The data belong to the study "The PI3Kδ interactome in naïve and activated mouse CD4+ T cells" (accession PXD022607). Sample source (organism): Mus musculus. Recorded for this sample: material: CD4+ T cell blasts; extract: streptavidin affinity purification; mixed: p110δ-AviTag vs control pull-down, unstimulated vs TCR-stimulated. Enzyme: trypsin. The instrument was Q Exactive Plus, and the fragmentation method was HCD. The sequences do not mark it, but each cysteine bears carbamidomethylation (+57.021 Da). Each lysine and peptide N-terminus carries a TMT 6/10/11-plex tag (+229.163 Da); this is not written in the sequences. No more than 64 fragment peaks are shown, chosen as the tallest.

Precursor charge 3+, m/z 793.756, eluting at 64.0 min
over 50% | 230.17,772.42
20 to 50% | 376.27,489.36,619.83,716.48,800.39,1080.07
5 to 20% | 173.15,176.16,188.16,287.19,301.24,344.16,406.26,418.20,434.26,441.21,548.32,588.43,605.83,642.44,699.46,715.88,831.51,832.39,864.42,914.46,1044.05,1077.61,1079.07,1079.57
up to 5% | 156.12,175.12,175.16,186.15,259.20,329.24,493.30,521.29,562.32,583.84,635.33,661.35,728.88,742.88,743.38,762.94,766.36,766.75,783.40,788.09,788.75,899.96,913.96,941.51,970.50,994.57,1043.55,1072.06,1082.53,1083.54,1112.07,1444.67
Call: GFSGGMKDM[Oxidation]YDQVLK (almost certain)
Mods: oxidation on M9; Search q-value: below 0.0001; Protein's organism: Mus musculus; Measured neutral mass: 2378.246 Da; Order not fixed by the main ion series: M6-K7
Fragment annotation: 230.17: cleaved tag, 259.20: a1, 287.19: b1, 376.27: y1, 406.26: a2, 434.26: b2, 489.36: y2, 493.30: a3, 521.29: b3, 562.32: b7^2+, 588.43: y3, 619.83: b8^2+, 635.33: b5, 661.35: int GMKD, 699.46: y4-NH3, 716.48: y4, 772.42: prec-CH4SO^3+, 788.09: prec-NH3^3+, 831.51: y5, 832.39: b11^2+, 994.57: y6, 1077.61: y7-CH4SO